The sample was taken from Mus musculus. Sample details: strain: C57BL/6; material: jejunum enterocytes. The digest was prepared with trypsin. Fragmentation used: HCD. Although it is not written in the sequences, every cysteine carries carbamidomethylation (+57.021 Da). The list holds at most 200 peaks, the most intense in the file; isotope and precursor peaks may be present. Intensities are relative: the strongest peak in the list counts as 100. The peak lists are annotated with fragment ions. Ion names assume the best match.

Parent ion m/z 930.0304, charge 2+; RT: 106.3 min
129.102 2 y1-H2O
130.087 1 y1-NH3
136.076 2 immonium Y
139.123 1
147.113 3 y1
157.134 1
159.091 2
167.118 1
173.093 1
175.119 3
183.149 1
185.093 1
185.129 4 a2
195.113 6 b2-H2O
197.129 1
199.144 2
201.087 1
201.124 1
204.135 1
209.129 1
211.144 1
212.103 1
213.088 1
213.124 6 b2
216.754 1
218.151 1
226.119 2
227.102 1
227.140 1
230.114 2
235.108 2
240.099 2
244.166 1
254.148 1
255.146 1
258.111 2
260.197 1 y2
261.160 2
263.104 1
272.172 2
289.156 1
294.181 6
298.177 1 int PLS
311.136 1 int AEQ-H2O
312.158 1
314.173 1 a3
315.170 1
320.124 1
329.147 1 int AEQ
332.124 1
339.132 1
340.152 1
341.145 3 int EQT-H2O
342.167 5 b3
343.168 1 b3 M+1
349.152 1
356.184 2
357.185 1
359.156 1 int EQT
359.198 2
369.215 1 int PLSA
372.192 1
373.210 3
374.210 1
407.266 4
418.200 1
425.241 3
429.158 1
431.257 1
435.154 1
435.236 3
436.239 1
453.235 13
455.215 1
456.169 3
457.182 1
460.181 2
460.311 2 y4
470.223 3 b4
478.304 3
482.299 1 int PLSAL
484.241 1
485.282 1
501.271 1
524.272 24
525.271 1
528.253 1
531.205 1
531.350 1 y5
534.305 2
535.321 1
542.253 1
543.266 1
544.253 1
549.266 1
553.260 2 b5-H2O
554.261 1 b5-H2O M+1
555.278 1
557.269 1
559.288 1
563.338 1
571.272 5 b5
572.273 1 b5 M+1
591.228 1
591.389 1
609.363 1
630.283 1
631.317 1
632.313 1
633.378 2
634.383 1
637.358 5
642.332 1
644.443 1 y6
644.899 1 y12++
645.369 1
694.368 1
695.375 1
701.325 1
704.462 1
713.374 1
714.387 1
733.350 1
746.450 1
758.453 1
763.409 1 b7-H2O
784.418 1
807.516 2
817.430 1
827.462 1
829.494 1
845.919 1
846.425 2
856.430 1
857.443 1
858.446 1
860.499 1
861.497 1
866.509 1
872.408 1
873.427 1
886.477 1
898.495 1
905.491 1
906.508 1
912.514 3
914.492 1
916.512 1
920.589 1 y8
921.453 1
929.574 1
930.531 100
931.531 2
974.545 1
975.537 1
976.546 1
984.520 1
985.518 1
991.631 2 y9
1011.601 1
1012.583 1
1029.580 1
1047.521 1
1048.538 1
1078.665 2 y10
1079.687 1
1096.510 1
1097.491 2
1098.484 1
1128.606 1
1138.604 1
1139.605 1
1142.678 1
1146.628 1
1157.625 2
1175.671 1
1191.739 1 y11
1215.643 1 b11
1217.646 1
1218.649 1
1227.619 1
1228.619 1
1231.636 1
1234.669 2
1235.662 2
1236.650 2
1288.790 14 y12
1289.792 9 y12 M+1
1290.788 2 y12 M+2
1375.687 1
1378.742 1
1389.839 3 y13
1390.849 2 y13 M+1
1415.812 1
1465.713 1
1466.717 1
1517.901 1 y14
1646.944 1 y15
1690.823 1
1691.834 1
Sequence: (ac)-VAEQTPLSALYLASLIK
Est. probability: 0.85
Alternatives: none in contention
Molecular formula: C86H143N19O26
Calculated monoisotopic mass: 1858.0452 Da
Precursor error: +0.6 ppm
Share of listed intensity explained: 23%
Order taken from the database: V1-A2, L10-Y11, S14-L15